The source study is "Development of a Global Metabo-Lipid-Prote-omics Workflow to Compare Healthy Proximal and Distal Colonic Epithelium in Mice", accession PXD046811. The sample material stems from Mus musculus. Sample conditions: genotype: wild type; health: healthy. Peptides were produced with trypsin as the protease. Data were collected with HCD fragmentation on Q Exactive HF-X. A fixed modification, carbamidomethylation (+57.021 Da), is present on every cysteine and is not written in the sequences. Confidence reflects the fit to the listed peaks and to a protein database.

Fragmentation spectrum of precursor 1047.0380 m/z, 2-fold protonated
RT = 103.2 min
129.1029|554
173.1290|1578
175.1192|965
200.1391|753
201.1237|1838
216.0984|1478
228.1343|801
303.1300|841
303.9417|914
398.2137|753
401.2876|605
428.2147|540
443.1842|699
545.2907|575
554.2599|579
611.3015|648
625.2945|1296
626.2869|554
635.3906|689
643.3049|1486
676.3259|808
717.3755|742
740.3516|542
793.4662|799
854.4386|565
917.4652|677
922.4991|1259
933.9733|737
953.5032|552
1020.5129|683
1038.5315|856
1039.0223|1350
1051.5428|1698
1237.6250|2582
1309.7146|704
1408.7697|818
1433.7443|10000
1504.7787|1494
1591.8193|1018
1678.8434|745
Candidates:
1. NLDEDVVDKIVLETSFEK: tentative
Fragment annotation: 1038.5315 [precursor-NH3++] | 228.1343 [b2] | 200.1391 [a2] | 611.3015 [y5] | 129.1029 [y1-H2O] | 740.3516 [y6]